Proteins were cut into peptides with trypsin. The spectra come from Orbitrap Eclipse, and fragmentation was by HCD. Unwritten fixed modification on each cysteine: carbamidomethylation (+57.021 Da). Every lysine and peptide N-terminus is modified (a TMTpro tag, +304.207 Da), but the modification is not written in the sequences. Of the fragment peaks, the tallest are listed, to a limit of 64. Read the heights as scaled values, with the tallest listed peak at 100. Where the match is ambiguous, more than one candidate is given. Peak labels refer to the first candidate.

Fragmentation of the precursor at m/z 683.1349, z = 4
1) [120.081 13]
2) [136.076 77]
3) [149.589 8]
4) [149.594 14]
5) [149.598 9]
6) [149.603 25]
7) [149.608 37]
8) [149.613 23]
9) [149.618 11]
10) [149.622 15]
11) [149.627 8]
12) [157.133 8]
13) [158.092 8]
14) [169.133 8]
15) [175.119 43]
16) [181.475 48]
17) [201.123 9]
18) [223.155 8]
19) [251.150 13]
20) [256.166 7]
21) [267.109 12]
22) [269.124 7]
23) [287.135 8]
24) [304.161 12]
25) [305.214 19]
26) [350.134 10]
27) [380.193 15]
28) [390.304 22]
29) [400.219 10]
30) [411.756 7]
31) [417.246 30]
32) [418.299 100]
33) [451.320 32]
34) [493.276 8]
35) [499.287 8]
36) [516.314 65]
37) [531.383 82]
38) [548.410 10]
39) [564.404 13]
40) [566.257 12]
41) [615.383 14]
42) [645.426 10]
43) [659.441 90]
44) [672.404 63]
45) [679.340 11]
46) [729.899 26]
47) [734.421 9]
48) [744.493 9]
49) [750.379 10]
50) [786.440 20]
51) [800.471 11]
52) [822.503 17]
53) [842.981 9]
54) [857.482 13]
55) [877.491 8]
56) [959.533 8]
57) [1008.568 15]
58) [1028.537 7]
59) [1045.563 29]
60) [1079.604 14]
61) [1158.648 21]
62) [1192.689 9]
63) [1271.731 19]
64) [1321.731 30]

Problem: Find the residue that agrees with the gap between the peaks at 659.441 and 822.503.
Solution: Gap of 163.062 observed, consistent with residue mass 163.063 for tyrosine (Y).

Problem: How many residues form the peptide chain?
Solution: The peptide is 22 residues long.

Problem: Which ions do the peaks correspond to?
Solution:
136.076 → imm. Y
158.092 → y1-NH3
175.119 → y1
201.123 → int. LS
223.155 → int. HL-CO
251.150 → int. HL
256.166 → int. GVV
267.109 → int. EH
287.135 → y2-NH3
304.161 → y2
305.214 → whole tag
350.134 → int. YAD
380.193 → int. LEH
390.304 → a1
400.219 → y3-NH3
417.246 → y3
418.299 → b1
493.276 → int. LEHL
499.287 → y4-NH3
516.314 → y4
531.383 → b2
615.383 → y5
659.441 → b3
672.404 → y6
729.899 → b10^2+
786.440 → b11^2+
822.503 → b4
842.981 → b12^2+
857.482 → y8
877.491 → b13-H2O^2+
1008.568 → b6
1028.537 → y10-NH3
1045.563 → y10
1079.604 → b7
1158.648 → y11
1192.689 → b8
1271.731 → y12
1321.731 → b9

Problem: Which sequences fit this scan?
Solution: LLQYADALEHLLSTGQGVVLER (firm, 99%)

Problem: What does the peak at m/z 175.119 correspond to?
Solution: The identity of the m/z 175.119 peak is y1: the last residue (R), charge 1+.